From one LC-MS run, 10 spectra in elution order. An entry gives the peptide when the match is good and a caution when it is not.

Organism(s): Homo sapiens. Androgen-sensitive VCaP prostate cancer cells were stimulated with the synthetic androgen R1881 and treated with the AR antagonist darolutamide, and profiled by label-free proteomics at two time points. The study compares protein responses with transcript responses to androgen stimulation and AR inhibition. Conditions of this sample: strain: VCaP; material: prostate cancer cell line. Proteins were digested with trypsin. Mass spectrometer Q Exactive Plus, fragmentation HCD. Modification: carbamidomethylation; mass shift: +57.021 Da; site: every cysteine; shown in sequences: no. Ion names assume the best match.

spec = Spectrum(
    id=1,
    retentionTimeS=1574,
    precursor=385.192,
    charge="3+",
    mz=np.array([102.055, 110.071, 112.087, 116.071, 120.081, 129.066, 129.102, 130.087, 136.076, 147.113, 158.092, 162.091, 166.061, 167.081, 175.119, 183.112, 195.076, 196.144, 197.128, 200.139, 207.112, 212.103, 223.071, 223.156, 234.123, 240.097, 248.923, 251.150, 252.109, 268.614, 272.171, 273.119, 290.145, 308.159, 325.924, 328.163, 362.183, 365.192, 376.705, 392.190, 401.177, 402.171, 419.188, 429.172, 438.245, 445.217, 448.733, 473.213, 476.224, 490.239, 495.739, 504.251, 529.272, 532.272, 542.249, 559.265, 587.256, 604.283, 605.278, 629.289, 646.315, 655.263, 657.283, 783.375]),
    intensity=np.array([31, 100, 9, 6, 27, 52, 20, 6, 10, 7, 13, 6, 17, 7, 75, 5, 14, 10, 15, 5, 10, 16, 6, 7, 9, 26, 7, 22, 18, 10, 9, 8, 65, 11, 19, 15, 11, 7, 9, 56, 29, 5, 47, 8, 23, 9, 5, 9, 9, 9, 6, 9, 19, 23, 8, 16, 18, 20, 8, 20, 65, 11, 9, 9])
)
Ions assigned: H immonium at 110.07, y1 at 175.12, y2 at 290.15, y5 at 646.32, y6^2 at 392.19, y3 at 419.19, a1 at 102.06, y3-18 at 401.18, b2-18 at 240.10, y4 at 532.27, internal-IH at 251.15, y5-17 at 629.29, b5-18 at 604.28, internal-HN at 252.11, y1-17 at 158.09, y6 at 783.38, b4-18 at 490.24, y8-17^2 at 504.25, R-17 immonium at 112.09, y2-17 at 273.12, internal-IH-28 at 223.16, internal-IHN at 365.19, y7^2 at 448.73
Proposed sequence: EQIHNLEDR
Estimated confidence: very strong
Modifications: none; Explained intensity: 58%; Bond coverage: 7 of 8; Protein's organism: Homo sapiens

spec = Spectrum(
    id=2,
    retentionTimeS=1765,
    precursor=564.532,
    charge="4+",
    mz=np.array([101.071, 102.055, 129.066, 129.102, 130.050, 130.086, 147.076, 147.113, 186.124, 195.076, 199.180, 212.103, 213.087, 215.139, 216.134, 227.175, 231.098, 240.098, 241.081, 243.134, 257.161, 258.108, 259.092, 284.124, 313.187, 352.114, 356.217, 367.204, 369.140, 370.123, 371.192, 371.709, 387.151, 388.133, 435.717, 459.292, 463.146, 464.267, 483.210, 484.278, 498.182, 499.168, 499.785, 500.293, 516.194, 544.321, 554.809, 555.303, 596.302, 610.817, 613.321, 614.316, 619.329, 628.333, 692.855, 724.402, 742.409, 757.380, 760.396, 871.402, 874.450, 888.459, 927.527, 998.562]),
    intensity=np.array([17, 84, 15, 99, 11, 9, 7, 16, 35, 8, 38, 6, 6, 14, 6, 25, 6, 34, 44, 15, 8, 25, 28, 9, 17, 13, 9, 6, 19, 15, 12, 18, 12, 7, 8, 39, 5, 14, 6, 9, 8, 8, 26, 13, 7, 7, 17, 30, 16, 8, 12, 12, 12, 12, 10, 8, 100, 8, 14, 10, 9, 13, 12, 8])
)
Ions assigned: y7 at 742.41, y1-18 at 129.10, E immonium at 102.06, y4 at 459.29, a2 at 199.18, y11-17^2 at 555.30, y10^2 at 499.79, b2 at 227.18, internal-EQE-18 at 369.14, y7^2 at 371.71, y11-18^2 at 554.81, internal-PSK at 313.19, Q immonium at 101.07, internal-PGEPSK at 596.30, y1 at 147.11, internal-EEE-18 at 370.12, y9^2 at 464.27, b5 at 613.32, y12^2 at 628.33, y12-18^2 at 619.33, internal-LEQ at 371.19, internal-EQE at 387.15, y9 at 927.53, y13^2 at 692.86, b7 at 871.40, internal-PGE at 284.12, b3 at 356.22, y1-17 at 130.09, b4 at 484.28, y7-18 at 724.40, y10 at 998.56, internal-AGK at 257.16, y14^2 at 757.38, internal-EEE at 388.13, internal-EQEE at 516.19
Proposed sequence: ILEQEEEEEQAGKPGEPSKK
Estimated confidence: very strong
Modifications: none; Explained intensity: 66%; Bond coverage: 12 of 19; Protein's organism: Homo sapiens

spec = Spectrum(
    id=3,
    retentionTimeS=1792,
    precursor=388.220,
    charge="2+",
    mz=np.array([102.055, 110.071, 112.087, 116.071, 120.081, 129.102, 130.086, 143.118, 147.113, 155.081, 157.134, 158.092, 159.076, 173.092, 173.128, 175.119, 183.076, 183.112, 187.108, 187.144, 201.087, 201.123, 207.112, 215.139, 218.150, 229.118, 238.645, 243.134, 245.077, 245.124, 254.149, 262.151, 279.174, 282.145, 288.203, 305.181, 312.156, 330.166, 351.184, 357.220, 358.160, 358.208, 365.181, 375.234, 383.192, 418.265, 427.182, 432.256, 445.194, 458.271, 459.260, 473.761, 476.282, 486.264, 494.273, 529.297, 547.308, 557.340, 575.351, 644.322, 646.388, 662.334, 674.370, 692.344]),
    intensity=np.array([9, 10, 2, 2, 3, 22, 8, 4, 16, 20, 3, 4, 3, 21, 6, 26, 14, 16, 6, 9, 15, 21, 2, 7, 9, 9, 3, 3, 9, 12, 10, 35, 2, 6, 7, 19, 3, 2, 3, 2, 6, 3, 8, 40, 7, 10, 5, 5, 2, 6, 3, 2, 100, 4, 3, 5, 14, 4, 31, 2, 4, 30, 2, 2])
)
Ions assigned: y4 at 476.28, y3 at 375.23, y2 at 262.15, y5 at 575.35, y1 at 175.12, a2 at 173.09, internal-VT at 201.12, internal-VT-18 at 183.11, b2 at 201.09, b2-18 at 183.08, y2-17 at 245.12, internal-TL-28 at 187.14, a1 at 102.06, b4-18 at 383.19, internal-TL at 215.14, y4-18 at 458.27, internal-VT-28 at 173.13, b3-18 at 282.15, y1-17 at 158.09, y6 at 646.39, y5-18 at 557.34, y4^2 at 238.65, y4-17 at 459.26, y3-17 at 358.21, y5-18^2 at 279.17, R-17 immonium at 112.09, y3-18 at 357.22
Proposed sequence: EAVTLSR
Estimated confidence: very strong
Modifications: none; Explained intensity: 60%; Bond coverage: 6 of 6; Protein's organism: Homo sapiens
Probable second peptide in the scan: LDELSAK, charge 2, m/z 388.21; its peaks: y1 at 147.11, y2 at 218.15, b2 at 229.12, y3 at 305.18, b3 at 358.16, y4 at 418.27, y5 at 547.31, y6 at 662.33

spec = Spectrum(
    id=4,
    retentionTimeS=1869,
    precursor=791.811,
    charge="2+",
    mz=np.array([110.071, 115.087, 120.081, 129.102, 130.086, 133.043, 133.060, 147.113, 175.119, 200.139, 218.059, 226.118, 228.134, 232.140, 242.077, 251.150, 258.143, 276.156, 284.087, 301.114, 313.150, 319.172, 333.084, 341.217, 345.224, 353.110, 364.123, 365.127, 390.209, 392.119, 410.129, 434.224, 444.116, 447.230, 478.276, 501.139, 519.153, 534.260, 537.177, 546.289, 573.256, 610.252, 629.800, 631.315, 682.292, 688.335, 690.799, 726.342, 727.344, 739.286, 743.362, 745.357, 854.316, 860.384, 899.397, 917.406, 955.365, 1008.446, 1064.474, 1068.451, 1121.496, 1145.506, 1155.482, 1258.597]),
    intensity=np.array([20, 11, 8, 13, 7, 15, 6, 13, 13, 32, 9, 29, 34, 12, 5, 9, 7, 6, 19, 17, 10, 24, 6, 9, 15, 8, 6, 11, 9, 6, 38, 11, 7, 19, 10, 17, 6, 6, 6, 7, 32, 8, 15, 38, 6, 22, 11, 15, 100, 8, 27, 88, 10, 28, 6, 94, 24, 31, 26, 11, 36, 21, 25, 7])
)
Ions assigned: y9-18 at 727.34, y11 at 917.41, y9 at 745.36, y7 at 631.32, y13 at 1121.50, y10 at 860.38, y12 at 1064.47, y3 at 319.17, y8 at 688.34, y5 at 447.23, b3-18 at 284.09, b5-18 at 501.14, C(cam) immonium at 133.04, y1 at 175.12, y2 at 232.14, internal-CGF at 365.13, internal-PSGA at 313.15, internal-CG at 218.06, y4 at 390.21, F immonium at 120.08, b4-18 at 444.12, y11-18 at 899.40, b5 at 519.15, internal-GDC at 333.08, y6 at 534.26
Proposed sequence: EGDCGFGDGGPSGASGR
Estimated confidence: very strong
Modifications: only the fixed ones; Explained intensity: 52%; Bond coverage: 13 of 16; Protein's organism: Homo sapiens

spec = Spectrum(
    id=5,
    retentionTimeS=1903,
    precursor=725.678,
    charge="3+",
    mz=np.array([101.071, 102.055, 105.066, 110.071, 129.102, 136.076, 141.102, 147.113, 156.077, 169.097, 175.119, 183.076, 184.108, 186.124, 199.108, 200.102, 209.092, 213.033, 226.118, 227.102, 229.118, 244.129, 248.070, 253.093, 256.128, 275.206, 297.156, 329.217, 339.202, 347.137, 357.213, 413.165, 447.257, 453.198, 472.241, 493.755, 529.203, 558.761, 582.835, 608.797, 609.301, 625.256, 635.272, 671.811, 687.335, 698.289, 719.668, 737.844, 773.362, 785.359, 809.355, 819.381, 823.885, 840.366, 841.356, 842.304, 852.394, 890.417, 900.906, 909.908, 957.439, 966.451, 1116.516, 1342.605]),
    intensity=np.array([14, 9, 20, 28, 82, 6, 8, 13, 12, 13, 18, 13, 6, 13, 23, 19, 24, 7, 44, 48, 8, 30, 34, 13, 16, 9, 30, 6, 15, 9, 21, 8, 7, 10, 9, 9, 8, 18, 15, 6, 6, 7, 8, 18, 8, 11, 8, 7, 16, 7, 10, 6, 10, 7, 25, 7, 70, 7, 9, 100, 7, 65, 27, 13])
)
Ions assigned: y16^2 at 909.91, y15^2 at 852.39, y17^2 at 966.45, b2-17 at 227.10, b2-18 at 226.12, b2 at 244.13, internal-TP at 199.11, b3 at 357.21, internal-QA at 200.10, y1 at 175.12, y13^2 at 773.36, b5-18^2 at 256.13, b3-18 at 339.20, Q immonium at 101.07, y14^2 at 823.89, y8^2 at 493.76, y16-18^2 at 900.91, E immonium at 102.06, b4 at 472.24, internal-ID at 229.12, y18^3 at 687.34, p-18^3 at 719.67, b13^2 at 737.84, y17-18^2 at 957.44, y10^2 13C at 609.30, y10^2 at 608.80, a3 at 329.22
Proposed sequence: DKIDGTAEETEEREQATPR
Estimated confidence: very strong
Modifications: none; Explained intensity: 52%; Bond coverage: 10 of 18; Protein's organism: Homo sapiens
Probable second peptide in the scan: SCVEEPEPEPEAAEGDGDKK, charge 3, m/z 724.98; its peaks: y1 at 147.11, b2 at 248.07, y2 at 275.21, b3 at 347.14, y4 at 447.26, y8 at 819.38, y9 at 890.42, y11 at 1116.52, y13 at 1342.61

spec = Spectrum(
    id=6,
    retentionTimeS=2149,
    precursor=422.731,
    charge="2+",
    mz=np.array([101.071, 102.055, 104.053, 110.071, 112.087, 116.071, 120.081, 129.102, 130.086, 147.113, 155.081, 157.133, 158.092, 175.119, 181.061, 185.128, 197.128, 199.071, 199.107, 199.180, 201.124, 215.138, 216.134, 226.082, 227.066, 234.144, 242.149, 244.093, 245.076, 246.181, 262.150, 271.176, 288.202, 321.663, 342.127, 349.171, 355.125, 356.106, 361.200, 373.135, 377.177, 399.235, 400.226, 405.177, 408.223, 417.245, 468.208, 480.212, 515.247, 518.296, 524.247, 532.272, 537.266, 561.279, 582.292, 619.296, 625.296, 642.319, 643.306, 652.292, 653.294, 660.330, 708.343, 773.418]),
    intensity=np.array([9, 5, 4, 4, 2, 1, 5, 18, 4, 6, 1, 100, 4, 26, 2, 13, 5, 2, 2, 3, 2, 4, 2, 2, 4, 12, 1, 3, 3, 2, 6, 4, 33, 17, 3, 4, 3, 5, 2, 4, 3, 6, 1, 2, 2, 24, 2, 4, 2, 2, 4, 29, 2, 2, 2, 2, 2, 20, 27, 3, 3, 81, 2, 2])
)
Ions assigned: a2 at 157.13, y5 at 660.33, y2 at 288.20, y4 at 532.27, y5-17 at 643.31, y1 at 175.12, y3 at 417.25, y5-18 at 642.32, y5-18^2 at 321.66, b2 at 185.13, Q immonium at 101.07, y3-18 at 399.24, E immonium at 102.06, y2-17 at 271.18, internal-QDE at 373.14, y1-17 at 158.09, internal-DE-18 at 227.07, internal-QD at 244.09, internal-QDE-18 at 355.13, internal-DE at 245.08, y6 at 773.42, y4-17 at 515.25, R-17 immonium at 112.09, internal-LQ at 242.15
Proposed sequence: ALQDELR
Estimated confidence: strong
Modifications: none; Explained intensity: 75%; Bond coverage: 6 of 6

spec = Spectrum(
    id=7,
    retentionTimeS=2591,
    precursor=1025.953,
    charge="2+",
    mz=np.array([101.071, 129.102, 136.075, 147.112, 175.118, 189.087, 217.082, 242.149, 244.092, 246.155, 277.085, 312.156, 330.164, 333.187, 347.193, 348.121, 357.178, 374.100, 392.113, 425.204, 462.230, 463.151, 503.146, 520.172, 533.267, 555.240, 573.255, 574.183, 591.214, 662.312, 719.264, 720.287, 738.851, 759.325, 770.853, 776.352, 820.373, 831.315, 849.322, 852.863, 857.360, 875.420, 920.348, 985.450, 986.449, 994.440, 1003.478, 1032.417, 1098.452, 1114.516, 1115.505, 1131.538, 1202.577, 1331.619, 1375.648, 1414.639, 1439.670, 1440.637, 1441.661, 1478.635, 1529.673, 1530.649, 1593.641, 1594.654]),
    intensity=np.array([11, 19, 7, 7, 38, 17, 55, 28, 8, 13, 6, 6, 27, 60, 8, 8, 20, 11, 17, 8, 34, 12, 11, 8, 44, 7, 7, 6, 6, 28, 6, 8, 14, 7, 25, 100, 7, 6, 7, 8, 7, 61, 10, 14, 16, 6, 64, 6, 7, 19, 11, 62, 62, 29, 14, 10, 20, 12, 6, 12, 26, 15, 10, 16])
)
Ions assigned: y7 at 776.35, y9 at 1003.48, y10 at 1131.54, y11 at 1202.58, y8 at 875.42, y3 at 333.19, b2 at 217.08, y5 at 533.27, y1 at 175.12, y4 at 462.23, y12 at 1331.62, y6 at 662.31, internal-LQ at 242.15, b3 at 330.16, y14-64 at 1529.67, internal-LQD at 357.18, y10-17 at 1114.52, a2 at 189.09, internal-DM[+15.9949]E at 392.11, y9-17 at 986.45, y2 at 246.16, internal-DM[+15.9949]EA at 463.15, internal-DM[+15.9949]E-18 at 374.10, Q immonium at 101.07, internal-QD at 244.09, internal-M[+15.9949]EA at 348.12, b6 at 720.29, y15-17^2 at 852.86, internal-QDM[+15.9949]E at 520.17, y7-17 at 759.33, b5-18 at 555.24, b7 at 849.32, b5 at 573.26, internal-M[+15.9949]E at 277.09, b7-18 at 831.32, b3-18 at 312.16
Proposed sequence: SELQDM[+15.9949]EAQQVNEAESAR
Estimated confidence: very strong
Modifications: oxidation on M6; Explained intensity: 76%; Bond coverage: 15 of 17; Protein's organism: Homo sapiens

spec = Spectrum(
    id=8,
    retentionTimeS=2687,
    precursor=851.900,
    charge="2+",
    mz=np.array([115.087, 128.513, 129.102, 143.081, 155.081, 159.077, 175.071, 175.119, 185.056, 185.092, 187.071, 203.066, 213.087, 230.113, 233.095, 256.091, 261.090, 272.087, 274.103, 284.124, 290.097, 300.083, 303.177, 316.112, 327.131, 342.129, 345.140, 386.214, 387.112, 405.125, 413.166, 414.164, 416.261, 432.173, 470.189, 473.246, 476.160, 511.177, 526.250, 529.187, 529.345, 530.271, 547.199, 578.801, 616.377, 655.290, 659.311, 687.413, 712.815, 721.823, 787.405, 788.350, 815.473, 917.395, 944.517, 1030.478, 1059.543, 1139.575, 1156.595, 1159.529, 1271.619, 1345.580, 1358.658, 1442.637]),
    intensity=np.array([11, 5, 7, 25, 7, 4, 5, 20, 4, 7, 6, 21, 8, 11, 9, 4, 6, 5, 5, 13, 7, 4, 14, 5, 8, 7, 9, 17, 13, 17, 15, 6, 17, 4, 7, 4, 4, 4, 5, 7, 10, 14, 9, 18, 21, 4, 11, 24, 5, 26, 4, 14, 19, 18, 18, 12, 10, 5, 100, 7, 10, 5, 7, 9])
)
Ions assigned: y10 at 1156.60, b2 at 143.08, y6 at 687.41, y5 at 616.38, internal-SD at 203.07, y1 at 175.12, y7 at 815.47, y8 at 944.52, y10^2 at 578.80, y3 at 416.26, internal-SDSD at 405.13, y2 at 303.18, y9^2 at 530.27, b3 at 230.11, a2 at 115.09, y4 at 529.35, y9 at 1059.54, y11 at 1271.62, b4 at 345.14, b6 at 547.20, internal-DP at 213.09, b4-18 at 327.13, y12 at 1358.66, internal-SDS at 290.10, internal-PDE at 342.13, internal-DP-28 at 185.09, b6-18 at 529.19, internal-PDEQ at 470.19, b5-18 at 414.16, y10-17 at 1139.58, internal-ASD at 274.10, internal-SD-28 at 175.07, internal-SDS-18 at 272.09, b5 at 432.17, internal-AS at 159.08, internal-ASD-18 at 256.09, internal-SD-18 at 185.06
Proposed sequence: AASDSDPDEQASLLQR
Estimated confidence: very strong
Modifications: none; Explained intensity: 68%; Bond coverage: 14 of 15; Protein's organism: Homo sapiens

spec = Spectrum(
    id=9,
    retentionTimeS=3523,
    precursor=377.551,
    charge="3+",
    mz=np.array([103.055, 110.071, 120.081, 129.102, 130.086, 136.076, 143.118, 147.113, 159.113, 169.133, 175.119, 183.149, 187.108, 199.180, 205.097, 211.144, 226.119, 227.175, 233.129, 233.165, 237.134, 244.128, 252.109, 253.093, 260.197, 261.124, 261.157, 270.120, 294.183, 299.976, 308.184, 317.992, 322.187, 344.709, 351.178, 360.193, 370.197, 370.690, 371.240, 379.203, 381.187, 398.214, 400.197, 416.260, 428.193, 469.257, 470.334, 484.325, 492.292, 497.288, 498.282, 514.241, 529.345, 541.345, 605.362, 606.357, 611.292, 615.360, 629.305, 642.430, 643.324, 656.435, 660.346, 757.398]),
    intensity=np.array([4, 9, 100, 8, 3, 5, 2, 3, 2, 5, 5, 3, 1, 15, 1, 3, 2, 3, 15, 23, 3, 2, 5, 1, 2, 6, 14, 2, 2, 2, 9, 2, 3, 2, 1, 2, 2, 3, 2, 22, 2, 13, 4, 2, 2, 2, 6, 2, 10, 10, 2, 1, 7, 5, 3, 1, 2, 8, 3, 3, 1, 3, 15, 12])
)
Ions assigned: F immonium at 120.08, a2 at 233.17, y6^2 at 379.20, internal-PY-28 at 233.13, y5 at 660.35, internal-LL-28 at 199.18, b2 at 261.16, y3 at 398.21, y6 at 757.40, y4 at 497.29, H immonium at 110.07, y1-18 at 129.10, internal-PY at 261.12, Y immonium at 136.08, internal-HN at 252.11, internal-YVH at 400.20, internal-LP at 211.14, internal-VH at 237.13, y1 at 147.11, internal-LL at 227.18, internal-LP-28 at 183.15, y6-17^2 at 370.69, y1-17 at 130.09, y3-17 at 381.19, internal-PYV at 360.19, internal-PYVHN at 611.29, y2-17 at 244.13, internal-YVHN at 514.24, internal-VHN at 351.18, y5-17 at 643.32
Proposed sequence: FLLPYVHNK
Estimated confidence: very strong
Modifications: none; Explained intensity: 74%; Bond coverage: 6 of 8; Protein's organism: Homo sapiens

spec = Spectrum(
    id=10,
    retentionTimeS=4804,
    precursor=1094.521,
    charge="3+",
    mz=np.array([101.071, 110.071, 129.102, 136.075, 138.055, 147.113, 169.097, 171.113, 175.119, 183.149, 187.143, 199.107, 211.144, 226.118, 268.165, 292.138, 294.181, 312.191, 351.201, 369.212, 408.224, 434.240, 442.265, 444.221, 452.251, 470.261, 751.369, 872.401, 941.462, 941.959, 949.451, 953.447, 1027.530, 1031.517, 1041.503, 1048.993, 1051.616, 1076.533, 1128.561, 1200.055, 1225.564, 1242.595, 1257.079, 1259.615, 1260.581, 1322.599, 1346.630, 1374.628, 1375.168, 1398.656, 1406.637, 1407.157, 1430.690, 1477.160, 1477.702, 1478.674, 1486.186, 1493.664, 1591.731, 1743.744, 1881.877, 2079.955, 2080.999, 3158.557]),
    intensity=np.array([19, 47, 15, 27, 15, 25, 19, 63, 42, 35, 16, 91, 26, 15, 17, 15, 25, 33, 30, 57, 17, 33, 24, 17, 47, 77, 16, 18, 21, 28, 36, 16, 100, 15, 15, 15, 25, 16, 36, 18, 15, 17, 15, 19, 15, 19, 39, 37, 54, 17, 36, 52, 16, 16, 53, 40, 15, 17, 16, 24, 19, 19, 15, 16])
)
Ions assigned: y8 at 1027.53, b2 at 199.11, b5 at 470.26, a2 at 171.11, b4 at 369.21, H immonium at 110.07, b5-18 at 452.25, y1 at 175.12, y11 at 1346.63, y9 at 1128.56, y25^2 at 1406.64, y16^2 at 949.45, internal-PI-28 at 183.15, b3 at 312.19, b4-18 at 351.20, internal-PI at 211.14, b3-18 at 294.18, a5 at 442.27, internal-PA at 169.10, Q immonium at 101.07, y23^2 at 1322.60, y10 at 1259.62, y14^2 at 872.40, y21^2 at 1200.06, y12 at 1493.66, y10-17 at 1242.60, internal-PIG at 268.17, y27-17^2 at 1477.16, b8-18 at 751.37, internal-PGH at 292.14, y22^2 at 1257.08
Proposed sequence: TPIGTPAMNMATPTPGHIM[+15.9949]SMTPEQLQAWR
Estimated confidence: weak
Close rivals: TPIGTPAMNM[+15.9949]ATPTPGHIMSMTPEQLQAWR, very weak
Too few site-determining ions to place the modification firmly.
Protein's organism: Homo sapiens